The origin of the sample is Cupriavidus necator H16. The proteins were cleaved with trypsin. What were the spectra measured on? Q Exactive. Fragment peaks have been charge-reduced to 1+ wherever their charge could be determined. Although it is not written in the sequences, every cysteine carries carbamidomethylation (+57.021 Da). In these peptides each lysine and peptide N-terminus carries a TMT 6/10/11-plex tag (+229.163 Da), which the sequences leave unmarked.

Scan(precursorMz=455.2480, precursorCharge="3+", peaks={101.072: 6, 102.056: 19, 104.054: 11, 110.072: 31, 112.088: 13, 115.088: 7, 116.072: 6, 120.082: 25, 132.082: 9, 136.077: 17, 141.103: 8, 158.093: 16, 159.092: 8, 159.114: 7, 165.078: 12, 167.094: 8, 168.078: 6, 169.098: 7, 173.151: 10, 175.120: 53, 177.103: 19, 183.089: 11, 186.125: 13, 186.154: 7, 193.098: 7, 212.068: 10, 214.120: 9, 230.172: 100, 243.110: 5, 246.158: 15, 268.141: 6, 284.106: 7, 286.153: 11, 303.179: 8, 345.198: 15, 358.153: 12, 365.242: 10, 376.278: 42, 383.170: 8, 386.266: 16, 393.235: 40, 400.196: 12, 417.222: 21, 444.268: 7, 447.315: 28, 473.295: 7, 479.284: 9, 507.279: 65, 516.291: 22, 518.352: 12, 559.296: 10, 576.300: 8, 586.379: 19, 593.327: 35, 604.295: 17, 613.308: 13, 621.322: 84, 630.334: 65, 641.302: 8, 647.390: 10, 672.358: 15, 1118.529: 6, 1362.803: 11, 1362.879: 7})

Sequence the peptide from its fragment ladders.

In neutral form, the 3+ precursor at m/z 455.2480 has a mass of 1362.722 Da.

Series: y; read from: C-terminus; start: water plus a proton (19.018):
y1 175.120: +156.102 = R
y2 303.179: +128.059 = Q
y3 417.222: +114.043 = N
y4 516.291: +99.069 = V
y5 630.334: +114.043 = N
The whole peptide (MH+) lies 733.40 above the last y ion, matching residues not identified by this step

The b ions, taken from the N-terminus, build up from a proton (1.007):
b1 393.235: +392.228 = Y with the terminal +229.16
b2 507.279: +114.044 = N
b3 621.322: +114.043 = N

Across the two ladders, b 621.322 to the complement of y 630.334: 113.08 = L/I

Match: YNNINVNQR, calculated mass 1362.721 Da. Caveat: nothing in these steps tells L from I.

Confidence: secure
Matched peaks: 230.17 tag ion | 621.32 b3 | 630.33 y5 | 507.28 b2 | 175.12 y1 | 393.24 b1 | 593.33 a3 | 516.29 y4 | 417.22 y3 | 136.08 immonium Y | 604.30 b3-NH3 | 158.09 y1-NH3 | 613.31 y5-NH3 | 186.13 internal NV-CO | 112.09 immonium R-NH3 | 400.20 y3-NH3 | 286.15 y2-NH3 | 365.24 a1 | 479.28 a2 | 214.12 internal NV | 303.18 y2 | 101.07 immonium Q | 243.11 internal NQ